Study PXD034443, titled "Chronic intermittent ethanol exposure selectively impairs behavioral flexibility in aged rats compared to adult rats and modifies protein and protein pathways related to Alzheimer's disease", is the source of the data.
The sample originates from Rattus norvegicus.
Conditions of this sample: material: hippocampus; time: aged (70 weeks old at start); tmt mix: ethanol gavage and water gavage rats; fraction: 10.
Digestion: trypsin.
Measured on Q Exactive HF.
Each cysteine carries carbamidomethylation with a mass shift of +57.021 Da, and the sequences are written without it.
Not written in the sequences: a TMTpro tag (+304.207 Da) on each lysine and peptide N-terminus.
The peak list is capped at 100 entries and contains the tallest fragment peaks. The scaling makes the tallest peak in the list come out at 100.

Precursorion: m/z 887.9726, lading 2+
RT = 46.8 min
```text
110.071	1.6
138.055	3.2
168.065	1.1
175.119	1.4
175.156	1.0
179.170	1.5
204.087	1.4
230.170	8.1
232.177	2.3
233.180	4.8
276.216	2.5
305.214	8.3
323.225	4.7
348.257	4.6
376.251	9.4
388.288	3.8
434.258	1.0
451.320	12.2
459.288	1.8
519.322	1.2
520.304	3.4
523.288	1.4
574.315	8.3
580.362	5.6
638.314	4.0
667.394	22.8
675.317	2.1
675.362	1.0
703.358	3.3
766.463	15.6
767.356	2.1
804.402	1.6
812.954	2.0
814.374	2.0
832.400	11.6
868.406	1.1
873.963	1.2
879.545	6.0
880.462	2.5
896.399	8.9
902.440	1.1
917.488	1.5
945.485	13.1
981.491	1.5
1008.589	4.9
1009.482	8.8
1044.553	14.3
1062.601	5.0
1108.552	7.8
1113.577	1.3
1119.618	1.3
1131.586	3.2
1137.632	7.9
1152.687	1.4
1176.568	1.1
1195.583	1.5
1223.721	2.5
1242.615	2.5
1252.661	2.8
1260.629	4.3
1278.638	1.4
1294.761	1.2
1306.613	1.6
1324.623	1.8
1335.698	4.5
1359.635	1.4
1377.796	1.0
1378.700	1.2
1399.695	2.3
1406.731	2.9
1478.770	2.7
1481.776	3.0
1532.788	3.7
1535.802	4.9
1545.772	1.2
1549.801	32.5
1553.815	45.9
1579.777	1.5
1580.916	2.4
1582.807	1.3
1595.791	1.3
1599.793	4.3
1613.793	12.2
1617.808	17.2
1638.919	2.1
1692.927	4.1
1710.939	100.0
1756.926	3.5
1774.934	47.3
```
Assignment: AM(ox)DEEIVSEK
Estimated confidence: confident, 99%
Mods: oxidation on M2 | Precursor mass error: -0.5 ppm | Share of listed intensity explained: 44% | Neutral mass: 1773.931 Da | Order taken from the database: none
Fragment ions:
ion	m/z
whole tag	305.214
a1	348.257
b1	376.251
y1	451.320
b2-CH4SO	459.288
b2	523.288
b3-CH4SO	574.315
y2	580.362
b3	638.314
y3	667.394
b4-CH4SO	703.358
y4	766.463
b4	767.356
b5-CH4SO	832.400
a5	868.406
y5	879.545
b5	896.399
b6-CH4SO	945.485
a6	981.491
y6	1008.589
b6	1009.482
b7-CH4SO	1044.553
b7	1108.552
y7-H2O	1119.618
b8-CH4SO	1131.586
y7	1137.632
b8	1195.583
y8	1252.661
b9-CH4SO	1260.629
b9-H2O	1306.613
b9	1324.623
y9-CH4SO	1335.698
y9	1399.695
parent	1774.934